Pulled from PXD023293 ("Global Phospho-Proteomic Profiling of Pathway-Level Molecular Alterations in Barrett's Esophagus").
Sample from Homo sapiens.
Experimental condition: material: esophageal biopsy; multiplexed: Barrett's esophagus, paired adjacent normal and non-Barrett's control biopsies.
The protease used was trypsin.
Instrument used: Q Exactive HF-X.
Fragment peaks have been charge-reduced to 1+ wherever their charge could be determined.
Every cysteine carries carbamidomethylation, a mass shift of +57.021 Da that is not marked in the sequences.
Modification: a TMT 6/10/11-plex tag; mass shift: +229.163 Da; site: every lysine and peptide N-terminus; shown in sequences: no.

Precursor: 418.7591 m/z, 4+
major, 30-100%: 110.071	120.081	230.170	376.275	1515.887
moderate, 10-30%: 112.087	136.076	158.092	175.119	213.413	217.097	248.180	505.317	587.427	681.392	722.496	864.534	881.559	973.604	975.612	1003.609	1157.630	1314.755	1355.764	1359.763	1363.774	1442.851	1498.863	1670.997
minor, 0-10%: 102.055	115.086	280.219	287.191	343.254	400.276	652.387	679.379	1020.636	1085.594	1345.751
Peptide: KYNRFEK
Confidence: 0.99
Calculated mass: 1671.0077 Da
Matched intensity: 40%
Protein: Small ribosomal subunit protein uS17 (RPS11, P62280)
Protein positions: 98-104
Protein's organism: Homo sapiens
Observed mass: 1671.007 Da
Order not shown by the fragments: Y2-N3
Peak identities: 376.28: y1, 505.32: y2, 652.39: y3, 1085.59: y6, 587.43: b1, 864.53: b3, 1020.64: b4, 1003.61: b4-NH3, 722.50: a2, 102.06: immonium E, 112.09: immonium R-NH3, 120.08: immonium F, 136.08: immonium Y, 230.17: whole tag